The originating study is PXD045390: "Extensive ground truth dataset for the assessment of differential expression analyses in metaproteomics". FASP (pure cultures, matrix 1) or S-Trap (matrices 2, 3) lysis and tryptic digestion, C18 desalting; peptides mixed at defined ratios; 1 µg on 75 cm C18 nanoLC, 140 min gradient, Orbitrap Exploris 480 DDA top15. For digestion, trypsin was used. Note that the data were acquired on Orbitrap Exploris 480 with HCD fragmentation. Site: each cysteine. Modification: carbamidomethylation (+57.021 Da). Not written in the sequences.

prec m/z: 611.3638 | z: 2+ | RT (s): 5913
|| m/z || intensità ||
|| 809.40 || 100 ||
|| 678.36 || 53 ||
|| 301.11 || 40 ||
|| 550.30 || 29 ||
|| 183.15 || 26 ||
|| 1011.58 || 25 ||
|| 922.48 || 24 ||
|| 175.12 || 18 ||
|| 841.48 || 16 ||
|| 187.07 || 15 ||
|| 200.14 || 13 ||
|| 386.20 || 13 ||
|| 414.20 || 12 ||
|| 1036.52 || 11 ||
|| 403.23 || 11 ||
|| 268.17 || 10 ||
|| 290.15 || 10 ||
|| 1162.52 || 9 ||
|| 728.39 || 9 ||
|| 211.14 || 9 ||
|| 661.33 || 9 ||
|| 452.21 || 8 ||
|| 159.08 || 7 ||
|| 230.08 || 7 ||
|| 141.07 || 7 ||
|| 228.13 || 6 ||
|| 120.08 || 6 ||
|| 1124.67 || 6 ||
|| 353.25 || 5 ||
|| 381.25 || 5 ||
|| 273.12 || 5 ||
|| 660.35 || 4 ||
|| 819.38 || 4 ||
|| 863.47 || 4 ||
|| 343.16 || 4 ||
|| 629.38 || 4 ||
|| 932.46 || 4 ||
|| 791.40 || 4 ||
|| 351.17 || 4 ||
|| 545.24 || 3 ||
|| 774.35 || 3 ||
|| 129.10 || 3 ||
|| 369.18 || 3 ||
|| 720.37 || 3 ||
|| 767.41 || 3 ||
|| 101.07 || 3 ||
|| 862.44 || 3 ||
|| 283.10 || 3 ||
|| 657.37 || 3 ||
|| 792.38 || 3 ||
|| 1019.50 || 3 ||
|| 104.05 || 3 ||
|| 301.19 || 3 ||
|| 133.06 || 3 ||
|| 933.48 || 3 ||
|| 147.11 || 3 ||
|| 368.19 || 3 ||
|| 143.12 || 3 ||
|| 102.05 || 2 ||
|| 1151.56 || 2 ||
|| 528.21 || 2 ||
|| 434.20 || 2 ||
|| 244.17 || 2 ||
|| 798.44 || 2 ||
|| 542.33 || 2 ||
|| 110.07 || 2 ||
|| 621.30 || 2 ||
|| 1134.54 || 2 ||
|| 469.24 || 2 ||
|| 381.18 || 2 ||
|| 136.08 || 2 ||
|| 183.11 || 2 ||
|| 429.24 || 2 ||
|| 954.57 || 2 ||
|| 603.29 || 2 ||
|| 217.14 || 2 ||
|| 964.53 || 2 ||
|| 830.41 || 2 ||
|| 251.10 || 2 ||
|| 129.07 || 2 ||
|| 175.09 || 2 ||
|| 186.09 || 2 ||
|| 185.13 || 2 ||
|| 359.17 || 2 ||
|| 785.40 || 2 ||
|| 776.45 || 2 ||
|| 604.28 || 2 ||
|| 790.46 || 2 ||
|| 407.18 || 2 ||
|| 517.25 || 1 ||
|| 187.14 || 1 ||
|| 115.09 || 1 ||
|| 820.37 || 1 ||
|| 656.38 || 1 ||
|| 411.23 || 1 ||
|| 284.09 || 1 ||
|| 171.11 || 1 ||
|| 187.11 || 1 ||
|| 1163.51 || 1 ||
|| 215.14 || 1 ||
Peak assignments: {"y1 +K": 147.11, "y2 +P": 244.17, "y3 +G": 301.19, "y4 +Q": 429.24, "y5 +L": 542.33, "y7 +AD": 728.39, "y8 +L": 841.48, "y9 +I": 954.57, "y10 +G": 1011.58, "y11 +I": 1124.67, "b2 +PI": 211.14, "b3 +G": 268.17, "b4 +I": 381.25, "y1-H2O": 129.10, "a2": 183.15, "a4": 353.25, "immonium Q": 101.07}
Potential peptides:
* PIGILADLQGPK, probability 0.99
Modified residues: none; Precursor mass error: +0.1 ppm; Measured neutral mass: 1220.713 Da; Residues whose order the peaks leave open: A6-D7